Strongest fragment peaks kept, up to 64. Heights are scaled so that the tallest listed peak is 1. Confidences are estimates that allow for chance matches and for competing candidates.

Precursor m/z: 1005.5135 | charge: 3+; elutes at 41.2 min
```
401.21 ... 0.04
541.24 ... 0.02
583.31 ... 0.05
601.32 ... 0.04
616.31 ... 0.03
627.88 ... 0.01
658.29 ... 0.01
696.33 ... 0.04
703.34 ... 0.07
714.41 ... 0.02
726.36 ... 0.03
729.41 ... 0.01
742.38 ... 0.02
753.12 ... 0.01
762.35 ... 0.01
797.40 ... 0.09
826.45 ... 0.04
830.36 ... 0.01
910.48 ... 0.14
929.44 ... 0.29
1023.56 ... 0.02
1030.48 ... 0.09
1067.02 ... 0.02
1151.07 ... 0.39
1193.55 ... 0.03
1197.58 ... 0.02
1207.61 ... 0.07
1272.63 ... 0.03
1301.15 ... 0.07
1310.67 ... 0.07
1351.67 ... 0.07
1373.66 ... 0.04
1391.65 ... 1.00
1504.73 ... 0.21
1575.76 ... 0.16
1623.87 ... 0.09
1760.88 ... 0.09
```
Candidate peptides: {"SIITGELPAGWEK[Carbamidomethyl]ALPTYTPESPGDATR": "35%", "other": "65%"}
Interpreted peaks:
```
401.21 ... 0.04 internal ITGE
541.24 ... 0.02 internal PAGWE
583.31 ... 0.05 b6-H2O
601.32 ... 0.04 b6
616.31 ... 0.03 y6
627.88 ... 0.01 n/a
658.29 ... 0.01 n/a
696.33 ... 0.04 y13++
703.34 ... 0.07 y7
714.41 ... 0.02 b7
726.36 ... 0.03 internal PAGWEK[Carbamidomethyl]
729.41 ... 0.01 n/a
742.38 ... 0.02 n/a
753.12 ... 0.01 n/a
762.35 ... 0.01 n/a
797.40 ... 0.09 n/a
826.45 ... 0.04 n/a
830.36 ... 0.01 n/a
910.48 ... 0.14 n/a
929.44 ... 0.29 y9
1023.56 ... 0.02 n/a
1030.48 ... 0.09 y10
1067.02 ... 0.02 y19++
1151.07 ... 0.39 y21++
1193.55 ... 0.03 y11
1197.58 ... 0.02 n/a
1207.61 ... 0.07 y22++
1272.63 ... 0.03 n/a
1301.15 ... 0.07 n/a
1310.67 ... 0.07 n/a
1351.67 ... 0.07 n/a
1373.66 ... 0.04 y13-H2O
1391.65 ... 1.00 y13
1504.73 ... 0.21 y14
1575.76 ... 0.16 y15
1623.87 ... 0.09 b15
1760.88 ... 0.09 y16
```

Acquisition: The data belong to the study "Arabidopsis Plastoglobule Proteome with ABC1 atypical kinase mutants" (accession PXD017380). Source organism: Arabidopsis thaliana. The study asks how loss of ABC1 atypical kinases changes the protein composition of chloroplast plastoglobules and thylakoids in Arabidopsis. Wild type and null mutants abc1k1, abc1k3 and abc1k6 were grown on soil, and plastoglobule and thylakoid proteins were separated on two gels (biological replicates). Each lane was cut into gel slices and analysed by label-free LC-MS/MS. The peptides come from proteins digested with trypsin. The data come from Q Exactive.